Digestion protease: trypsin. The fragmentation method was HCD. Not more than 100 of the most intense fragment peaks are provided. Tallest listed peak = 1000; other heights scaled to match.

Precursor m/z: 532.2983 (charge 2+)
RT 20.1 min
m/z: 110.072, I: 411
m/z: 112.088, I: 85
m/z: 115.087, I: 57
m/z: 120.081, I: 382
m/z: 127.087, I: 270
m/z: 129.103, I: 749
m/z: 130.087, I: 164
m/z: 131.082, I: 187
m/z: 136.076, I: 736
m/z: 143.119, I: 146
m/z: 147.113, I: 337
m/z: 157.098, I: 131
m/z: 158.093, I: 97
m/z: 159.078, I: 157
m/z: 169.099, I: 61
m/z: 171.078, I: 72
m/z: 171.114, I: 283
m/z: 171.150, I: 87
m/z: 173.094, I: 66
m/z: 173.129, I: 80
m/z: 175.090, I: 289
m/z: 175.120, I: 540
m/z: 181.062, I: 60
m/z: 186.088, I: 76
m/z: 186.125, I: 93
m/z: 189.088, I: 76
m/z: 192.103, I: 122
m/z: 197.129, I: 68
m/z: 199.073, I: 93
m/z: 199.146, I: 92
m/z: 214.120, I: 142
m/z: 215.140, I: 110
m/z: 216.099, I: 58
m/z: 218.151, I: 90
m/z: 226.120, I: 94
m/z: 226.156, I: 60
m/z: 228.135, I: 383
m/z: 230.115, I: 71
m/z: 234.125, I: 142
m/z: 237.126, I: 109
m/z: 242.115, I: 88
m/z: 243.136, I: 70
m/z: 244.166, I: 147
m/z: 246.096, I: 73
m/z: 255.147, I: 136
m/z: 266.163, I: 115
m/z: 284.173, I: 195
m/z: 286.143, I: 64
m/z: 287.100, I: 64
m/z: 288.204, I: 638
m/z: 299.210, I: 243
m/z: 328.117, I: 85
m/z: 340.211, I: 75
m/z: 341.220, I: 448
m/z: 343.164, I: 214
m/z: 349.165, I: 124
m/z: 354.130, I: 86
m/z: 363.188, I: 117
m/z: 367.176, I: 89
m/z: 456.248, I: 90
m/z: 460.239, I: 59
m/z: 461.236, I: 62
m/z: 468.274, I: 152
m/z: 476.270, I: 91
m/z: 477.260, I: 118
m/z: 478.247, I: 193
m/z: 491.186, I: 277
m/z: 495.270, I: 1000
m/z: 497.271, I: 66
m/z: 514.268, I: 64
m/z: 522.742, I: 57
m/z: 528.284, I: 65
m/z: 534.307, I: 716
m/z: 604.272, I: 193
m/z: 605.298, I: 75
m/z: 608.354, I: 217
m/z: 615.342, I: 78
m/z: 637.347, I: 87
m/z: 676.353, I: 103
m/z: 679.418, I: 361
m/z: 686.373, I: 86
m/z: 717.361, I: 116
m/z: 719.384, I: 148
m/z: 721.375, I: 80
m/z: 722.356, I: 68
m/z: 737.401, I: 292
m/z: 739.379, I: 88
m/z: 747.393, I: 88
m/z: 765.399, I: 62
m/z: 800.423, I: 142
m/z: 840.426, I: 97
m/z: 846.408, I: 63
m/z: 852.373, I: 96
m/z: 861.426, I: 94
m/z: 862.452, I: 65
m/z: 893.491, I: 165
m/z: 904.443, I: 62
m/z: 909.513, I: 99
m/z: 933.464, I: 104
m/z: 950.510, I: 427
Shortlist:
- IGGVEIPNHK: very high, 99%
Modifications: none; Explained intensity: 35%; Cleavages seen: 8 of 9; Measured neutral mass: 1062.582 Da
Peak identities: H immonium (110.072), y1-H2O (129.103), y1-NH3 (130.087), a2 (143.119), y1 (147.113), b2 (171.114), int. GGV (214.120), b3 (228.135), y2-H2O (266.163), y2 (284.173), int. GVE (286.143), int. GGVE (343.164), int. PNH (349.165), b5 (456.248), y4-H2O (477.260), y4-NH3 (478.247), y4 (495.270), y5 (608.354), y6-H2O (719.384), y6 (737.401), y8 (893.491), y9 (950.510)